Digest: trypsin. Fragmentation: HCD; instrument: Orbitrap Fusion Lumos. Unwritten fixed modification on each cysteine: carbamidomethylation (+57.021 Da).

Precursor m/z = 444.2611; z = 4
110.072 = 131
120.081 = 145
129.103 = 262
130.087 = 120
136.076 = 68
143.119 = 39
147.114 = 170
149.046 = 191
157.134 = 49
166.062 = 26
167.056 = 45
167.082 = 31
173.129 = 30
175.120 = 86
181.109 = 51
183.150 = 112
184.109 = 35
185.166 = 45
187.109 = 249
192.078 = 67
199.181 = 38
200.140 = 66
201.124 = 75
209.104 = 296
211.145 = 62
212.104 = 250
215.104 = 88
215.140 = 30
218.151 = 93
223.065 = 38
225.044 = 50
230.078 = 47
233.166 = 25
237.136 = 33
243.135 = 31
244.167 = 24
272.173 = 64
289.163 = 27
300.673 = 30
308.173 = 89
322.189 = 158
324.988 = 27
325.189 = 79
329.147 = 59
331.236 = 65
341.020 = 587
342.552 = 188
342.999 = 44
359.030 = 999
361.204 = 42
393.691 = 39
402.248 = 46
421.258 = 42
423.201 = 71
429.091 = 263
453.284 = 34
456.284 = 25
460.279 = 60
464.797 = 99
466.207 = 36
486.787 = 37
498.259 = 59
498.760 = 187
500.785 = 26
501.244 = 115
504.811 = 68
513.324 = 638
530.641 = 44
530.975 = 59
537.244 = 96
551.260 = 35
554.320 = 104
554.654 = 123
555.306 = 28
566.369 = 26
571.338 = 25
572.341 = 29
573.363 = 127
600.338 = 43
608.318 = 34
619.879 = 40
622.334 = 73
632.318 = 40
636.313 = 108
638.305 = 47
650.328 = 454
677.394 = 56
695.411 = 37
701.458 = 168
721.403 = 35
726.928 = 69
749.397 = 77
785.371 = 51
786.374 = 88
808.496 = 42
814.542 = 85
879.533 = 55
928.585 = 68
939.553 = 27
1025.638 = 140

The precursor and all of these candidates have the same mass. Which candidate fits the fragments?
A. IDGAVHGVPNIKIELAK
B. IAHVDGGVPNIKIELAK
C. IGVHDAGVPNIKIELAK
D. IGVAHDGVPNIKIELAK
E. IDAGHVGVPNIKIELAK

B

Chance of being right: 99%
Assignments: [(513.324, "y9²⁺"), (650.328, "b7"), (129.103, "y1-H2O"), (342.552, "y9³⁺"), (147.114, "y1"), (701.458, "y6"), (322.189, "b3"), (1025.638, "y9"), (110.072, "imm H"), (573.363, "y5"), (554.654, "y16³⁺ isotope"), (130.087, "y1-NH3"), (554.320, "y16³⁺"), (464.797, "y8²⁺"), (218.151, "y2"), (308.173, "int(AHV)"), (814.542, "y7"), (325.189, "int(PNI)"), (749.397, "b8"), (201.124, "y2-NH3"), (622.334, "a7"), (423.201, "int(AHVD)"), (726.928, "y14²⁺"), (928.585, "y8"), (504.811, "y9-NH3²⁺"), (200.140, "y2-H2O"), (331.236, "y3"), (460.279, "y4"), (329.147, "int(VDGG)"), (530.975, "y15³⁺ isotope"), (677.394, "y13²⁺"), (157.134, "a2"), (230.078, "int(DGG)"), (530.641, "y15³⁺"), (421.258, "b4"), (619.879, "y12²⁺"), (632.318, "b7-H2O"), (695.411, "int(PNIKIE)"), (721.403, "a8"), (453.284, "int(PNIK)"), (566.369, "int(PNIKI)"), (456.284, "y8-NH3²⁺")]